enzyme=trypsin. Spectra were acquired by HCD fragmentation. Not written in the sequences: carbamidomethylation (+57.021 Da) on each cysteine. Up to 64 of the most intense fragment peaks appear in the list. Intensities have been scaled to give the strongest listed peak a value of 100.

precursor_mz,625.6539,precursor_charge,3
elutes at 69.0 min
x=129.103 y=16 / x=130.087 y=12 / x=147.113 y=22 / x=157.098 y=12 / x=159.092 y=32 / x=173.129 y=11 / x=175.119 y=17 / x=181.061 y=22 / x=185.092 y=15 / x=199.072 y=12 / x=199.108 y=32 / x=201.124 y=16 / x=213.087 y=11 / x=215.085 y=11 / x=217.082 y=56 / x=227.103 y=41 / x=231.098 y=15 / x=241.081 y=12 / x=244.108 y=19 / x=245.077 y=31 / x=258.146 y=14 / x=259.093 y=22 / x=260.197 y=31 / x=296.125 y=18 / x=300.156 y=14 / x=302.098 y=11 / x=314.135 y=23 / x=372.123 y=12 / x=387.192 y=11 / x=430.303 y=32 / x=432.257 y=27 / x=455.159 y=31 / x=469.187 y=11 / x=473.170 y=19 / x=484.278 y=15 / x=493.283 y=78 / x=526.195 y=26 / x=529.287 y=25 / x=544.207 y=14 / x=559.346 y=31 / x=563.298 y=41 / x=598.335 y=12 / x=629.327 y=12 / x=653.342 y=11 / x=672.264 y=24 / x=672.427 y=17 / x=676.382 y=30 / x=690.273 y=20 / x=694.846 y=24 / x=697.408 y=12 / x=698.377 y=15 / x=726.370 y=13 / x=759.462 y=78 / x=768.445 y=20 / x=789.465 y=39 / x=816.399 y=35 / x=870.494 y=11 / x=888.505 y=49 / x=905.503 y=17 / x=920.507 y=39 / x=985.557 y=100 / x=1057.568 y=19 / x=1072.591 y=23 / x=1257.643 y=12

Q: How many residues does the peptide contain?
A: Residues: 18.

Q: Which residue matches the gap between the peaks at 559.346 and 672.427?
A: The two peaks differ by 113.081; this matches leucine or isoleucine (L/I), residue mass 113.084.

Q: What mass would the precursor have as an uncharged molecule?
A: It comes to 1873.940 Da, via (m/z − 1.00728) × 3.

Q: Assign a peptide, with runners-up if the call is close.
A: {"EEMTAAGLSPESIEGILK": "99%"}

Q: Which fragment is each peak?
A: 147.113 y1, 260.197 y2, 430.303 y4, 559.346 y5, 672.427 y6, 759.462 y7, 888.505 y8, 985.557 y9, 493.283 y9(2+), 1072.591 y10, 259.093 b2, 690.273 b7, 129.103 y1-H2O, 130.087 y1-NH3, 870.494 y8-H2O, 484.278 y9-H2O(2+), 241.081 b2-H2O, 372.123 b3-H2O, 473.170 b4-H2O, 544.207 b5-H2O, 672.264 b7-H2O, 231.098 a2, 157.098 internal SP-CO, 173.129 internal LS-CO, 185.092 internal SP, 199.072 internal ES-H2O, 199.108 internal PE-CO, 201.124 internal LS, 217.082 internal ES, 227.103 internal PE, 258.146 internal GLS, 296.125 internal SPE-H2O, 300.156 internal IEG, 314.135 internal SPE
Probably co-isolated: VQQTDSQNAHAVFYLR/3 at m/z 626.31, with 175.119 y1, 598.335 y4, 697.408 y5, 768.445 y6, 905.503 y7